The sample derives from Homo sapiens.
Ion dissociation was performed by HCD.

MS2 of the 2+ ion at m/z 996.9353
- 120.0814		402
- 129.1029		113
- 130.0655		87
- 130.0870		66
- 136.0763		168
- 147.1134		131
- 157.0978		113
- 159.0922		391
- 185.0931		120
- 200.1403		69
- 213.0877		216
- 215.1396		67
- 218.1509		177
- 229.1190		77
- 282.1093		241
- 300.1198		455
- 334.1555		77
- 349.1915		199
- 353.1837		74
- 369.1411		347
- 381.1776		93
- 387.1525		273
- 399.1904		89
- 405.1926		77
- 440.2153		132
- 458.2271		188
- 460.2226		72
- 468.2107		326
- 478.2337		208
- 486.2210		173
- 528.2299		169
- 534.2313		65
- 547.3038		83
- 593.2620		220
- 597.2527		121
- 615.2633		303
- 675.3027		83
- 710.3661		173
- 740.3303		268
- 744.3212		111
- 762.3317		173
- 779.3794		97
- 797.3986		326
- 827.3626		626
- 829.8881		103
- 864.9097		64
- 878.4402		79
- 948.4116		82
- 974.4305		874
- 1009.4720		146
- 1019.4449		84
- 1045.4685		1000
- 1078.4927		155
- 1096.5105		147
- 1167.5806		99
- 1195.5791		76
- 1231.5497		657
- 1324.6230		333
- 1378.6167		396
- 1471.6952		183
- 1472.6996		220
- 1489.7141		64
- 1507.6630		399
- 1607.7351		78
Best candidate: SPDSVEFWAFSFDEMAK
Chance of being right: 99%
Molecular formula: C92H125N19O29S; Calculated mass: 1991.8611 Da; Precursor error: -2.5 ppm; Backbone bonds with an ion: 15 of 16; Protein match: Gastric triacylglycerol lipase (LIPF, P07098); Location: 131-147; Measured neutral mass: 1991.856 Da; Order not shown by the fragments: S1-P2
Matched peaks:
- 120.0814		402 [Imm-F]
- 129.1029		113 [y1-H2O]
- 130.0655		87 [n/a]
- 130.0870		66 [y1-NH3]
- 136.0763		168 [n/a]
- 147.1134		131 [y1]
- 157.0978		113 [a2]
- 159.0922		391 [Imm-W]
- 185.0931		120 [b2]
- 200.1403		69 [y2-H2O]
- 213.0877		216 [int(PD)]
- 215.1396		67 [n/a]
- 218.1509		177 [y2]
- 229.1190		77 [int(VE)]
- 282.1093		241 [b3-H2O]
- 300.1198		455 [b3]
- 334.1555		77 [int(FW)]
- 349.1915		199 [y3]
- 353.1837		74 [n/a]
- 369.1411		347 [b4-H2O]
- 381.1776		93 [n/a]
- 387.1525		273 [b4]
- 399.1904		89 [int(PDSV)]
- 405.1926		77 [int(FWA)]
- 440.2153		132 [n/a]
- 458.2271		188 [a5]
- 460.2226		72 [y4-H2O]
- 468.2107		326 [b5-H2O]
- 478.2337		208 [y4]
- 486.2210		173 [b5]
- 528.2299		169 [int(PDSVE)]
- 534.2313		65 [n/a]
- 547.3038		83 [n/a]
- 593.2620		220 [y5]
- 597.2527		121 [b6-H2O]
- 615.2633		303 [b6]
- 675.3027		83 [int(PDSVEF)]
- 710.3661		173 [n/a]
- 740.3303		268 [y6]
- 744.3212		111 [b7-H2O]
- 762.3317		173 [b7]
- 779.3794		97 [n/a]
- 797.3986		326 [n/a]
- 827.3626		626 [y7]
- 829.8881		103 [n/a]
- 864.9097		64 [n/a]
- 878.4402		79 [n/a]
- 948.4116		82 [b8]
- 974.4305		874 [y8]
- 1009.4720		146 [n/a]
- 1019.4449		84 [b9]
- 1045.4685		1000 [y9]
- 1078.4927		155 [n/a]
- 1096.5105		147 [n/a]
- 1167.5806		99 [n/a]
- 1195.5791		76 [n/a]
- 1231.5497		657 [y10]
- 1324.6230		333 [n/a]
- 1378.6167		396 [y11]
- 1471.6952		183 [n/a]
- 1472.6996		220 [n/a]
- 1489.7141		64 [n/a]
- 1507.6630		399 [y12]
- 1607.7351		78 [n/a]